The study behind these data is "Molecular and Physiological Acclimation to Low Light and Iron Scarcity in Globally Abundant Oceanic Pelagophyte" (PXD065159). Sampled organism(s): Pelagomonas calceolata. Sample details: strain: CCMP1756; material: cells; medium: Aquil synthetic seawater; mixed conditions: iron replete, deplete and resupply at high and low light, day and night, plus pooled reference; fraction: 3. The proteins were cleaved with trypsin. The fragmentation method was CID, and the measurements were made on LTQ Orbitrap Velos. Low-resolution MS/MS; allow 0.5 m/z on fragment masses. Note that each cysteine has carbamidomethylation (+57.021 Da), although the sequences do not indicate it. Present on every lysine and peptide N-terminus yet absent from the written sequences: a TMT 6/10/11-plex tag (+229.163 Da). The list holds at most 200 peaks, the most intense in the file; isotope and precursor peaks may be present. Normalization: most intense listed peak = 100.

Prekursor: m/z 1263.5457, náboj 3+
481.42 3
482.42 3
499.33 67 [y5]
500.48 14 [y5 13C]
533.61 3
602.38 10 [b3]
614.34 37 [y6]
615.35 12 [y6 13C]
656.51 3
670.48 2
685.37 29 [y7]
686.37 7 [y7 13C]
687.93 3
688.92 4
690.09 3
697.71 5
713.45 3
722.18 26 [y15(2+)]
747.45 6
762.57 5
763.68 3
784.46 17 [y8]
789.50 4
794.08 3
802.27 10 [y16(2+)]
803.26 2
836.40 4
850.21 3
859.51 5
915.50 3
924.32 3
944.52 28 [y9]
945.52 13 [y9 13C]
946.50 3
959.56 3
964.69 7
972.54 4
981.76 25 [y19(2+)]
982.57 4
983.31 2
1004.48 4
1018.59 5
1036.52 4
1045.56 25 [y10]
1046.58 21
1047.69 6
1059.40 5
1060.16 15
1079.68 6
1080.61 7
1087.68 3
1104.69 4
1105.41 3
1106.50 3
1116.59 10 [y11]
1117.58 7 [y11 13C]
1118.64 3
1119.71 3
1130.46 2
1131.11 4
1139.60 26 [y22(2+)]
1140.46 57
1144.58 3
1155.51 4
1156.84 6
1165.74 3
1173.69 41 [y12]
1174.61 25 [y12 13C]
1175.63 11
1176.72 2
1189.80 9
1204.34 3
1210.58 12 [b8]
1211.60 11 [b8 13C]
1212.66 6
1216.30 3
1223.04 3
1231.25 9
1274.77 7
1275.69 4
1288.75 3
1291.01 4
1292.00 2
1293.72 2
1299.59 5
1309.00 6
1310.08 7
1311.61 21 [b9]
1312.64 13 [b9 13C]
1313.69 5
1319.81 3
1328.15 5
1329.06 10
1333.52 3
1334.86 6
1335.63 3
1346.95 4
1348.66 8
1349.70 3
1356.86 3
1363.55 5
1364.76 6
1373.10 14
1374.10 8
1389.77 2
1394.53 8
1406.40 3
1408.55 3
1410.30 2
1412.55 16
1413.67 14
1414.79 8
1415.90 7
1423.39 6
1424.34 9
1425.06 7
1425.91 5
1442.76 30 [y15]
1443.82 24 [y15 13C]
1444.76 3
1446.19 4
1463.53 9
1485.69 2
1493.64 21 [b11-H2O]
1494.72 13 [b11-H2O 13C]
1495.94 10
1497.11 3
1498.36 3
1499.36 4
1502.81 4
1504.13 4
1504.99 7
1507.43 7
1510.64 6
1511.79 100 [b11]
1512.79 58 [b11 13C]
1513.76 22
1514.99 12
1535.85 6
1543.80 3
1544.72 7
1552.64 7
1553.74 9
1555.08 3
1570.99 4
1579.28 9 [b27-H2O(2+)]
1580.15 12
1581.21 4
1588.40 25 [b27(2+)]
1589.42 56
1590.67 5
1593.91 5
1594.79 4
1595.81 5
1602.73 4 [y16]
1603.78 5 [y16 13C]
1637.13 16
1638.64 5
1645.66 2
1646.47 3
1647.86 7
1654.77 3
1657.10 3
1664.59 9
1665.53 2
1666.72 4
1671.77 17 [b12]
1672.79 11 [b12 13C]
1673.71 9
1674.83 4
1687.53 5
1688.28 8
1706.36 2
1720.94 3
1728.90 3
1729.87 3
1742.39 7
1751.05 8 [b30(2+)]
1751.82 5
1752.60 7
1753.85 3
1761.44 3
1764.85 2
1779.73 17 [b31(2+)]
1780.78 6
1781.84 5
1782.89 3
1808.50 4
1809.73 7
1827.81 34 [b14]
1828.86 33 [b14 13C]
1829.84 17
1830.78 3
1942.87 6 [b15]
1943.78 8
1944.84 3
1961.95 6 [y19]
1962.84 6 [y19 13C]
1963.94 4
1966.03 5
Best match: WSVCSDDMTTVCGVDEDCPATGATCVADPLGGR [0.99]
Formula: C150[13C]4H243N42[15N]O58S5
Mass error: +1.5 ppm
Intensity explained: 49%
Bonds covered: 19 of 32
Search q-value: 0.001
Order taken from the database: W1-V3, C4-M8, T10-V11, G13-V14, E16-D17, P19-T21, P29-L30, G32-R33